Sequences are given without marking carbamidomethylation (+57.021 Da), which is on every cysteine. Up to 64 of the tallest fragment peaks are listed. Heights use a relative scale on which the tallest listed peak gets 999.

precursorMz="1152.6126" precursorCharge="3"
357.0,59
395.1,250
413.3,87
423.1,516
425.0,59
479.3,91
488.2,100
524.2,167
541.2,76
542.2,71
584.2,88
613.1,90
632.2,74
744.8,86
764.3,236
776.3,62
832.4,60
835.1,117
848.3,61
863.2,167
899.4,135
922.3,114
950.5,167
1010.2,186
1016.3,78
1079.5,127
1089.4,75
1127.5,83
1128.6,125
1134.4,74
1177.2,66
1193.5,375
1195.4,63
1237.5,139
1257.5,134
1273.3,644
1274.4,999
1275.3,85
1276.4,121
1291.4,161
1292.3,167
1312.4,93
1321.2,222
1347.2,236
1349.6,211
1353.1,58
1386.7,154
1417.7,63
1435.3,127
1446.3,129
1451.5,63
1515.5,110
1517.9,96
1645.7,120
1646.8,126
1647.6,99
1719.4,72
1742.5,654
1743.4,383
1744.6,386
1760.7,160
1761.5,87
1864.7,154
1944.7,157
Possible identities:
1. TAHIPEDAKDRIPGIVPMQIPSPEVFEDLIK 90%
PTMs: none
Cleavages seen: 9 of 30
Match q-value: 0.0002
Neutral mass: 3454.816 Da
Peak identities:
mz,ion
488.2,y_4
863.2,y_7 +VFE
1089.4,y_9 +PE
1273.3,y_11 +PS
1386.7,y_12 +I
1645.7,y_14 +MQ
1742.5,y_15 +P
423.1,b_4
835.1,b_8
632.2,b_6-NH3
848.3,b_16-H2O++
395.1,a_4
764.3,y_6 or b_7
1646.8,y_14 isotope
1743.4,y_15 isotope

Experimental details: The sample under study is from Mus musculus. Digestion: trypsin. Instrument | LTQ Orbitrap Velos. The fragment scans are low resolution (about ±0.5 m/z).